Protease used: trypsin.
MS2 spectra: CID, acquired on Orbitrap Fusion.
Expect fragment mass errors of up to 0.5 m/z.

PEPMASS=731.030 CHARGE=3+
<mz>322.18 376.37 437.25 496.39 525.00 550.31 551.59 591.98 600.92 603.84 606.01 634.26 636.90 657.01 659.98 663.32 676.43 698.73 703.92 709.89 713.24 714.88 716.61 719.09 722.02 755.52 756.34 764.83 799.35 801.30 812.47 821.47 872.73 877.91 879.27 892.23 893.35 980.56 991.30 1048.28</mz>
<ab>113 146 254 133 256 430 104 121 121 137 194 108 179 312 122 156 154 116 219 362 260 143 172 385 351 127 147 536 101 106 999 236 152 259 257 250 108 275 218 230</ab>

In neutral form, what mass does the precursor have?
Mass (neutral) 2190.068 Da, computed as (m/z − 1.00728) × 3.

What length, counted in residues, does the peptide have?
Residue count: 16.

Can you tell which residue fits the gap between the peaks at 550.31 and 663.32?
The gap is 113.01, which matches leucine or isoleucine (L/I), residue mass 113.08.

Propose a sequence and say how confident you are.
#1 [+229.1629]-QYLEEVGYTDTILDM[+15.9949]R (confidence 0.99)

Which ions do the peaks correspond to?
y2 = 322.18, y3 = 437.25, y4 = 550.31, y10++ = 600.92, b3 = 634.26, b9++ = 657.01, y5 = 663.32, b11++ = 764.83, b12-H2O++ = 812.47, b12++ = 821.47, b13++ = 877.91, y7 = 879.27, y8 = 980.56, b6 = 991.30

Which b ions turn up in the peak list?
b3, b6, b9, b11, b12 and b13.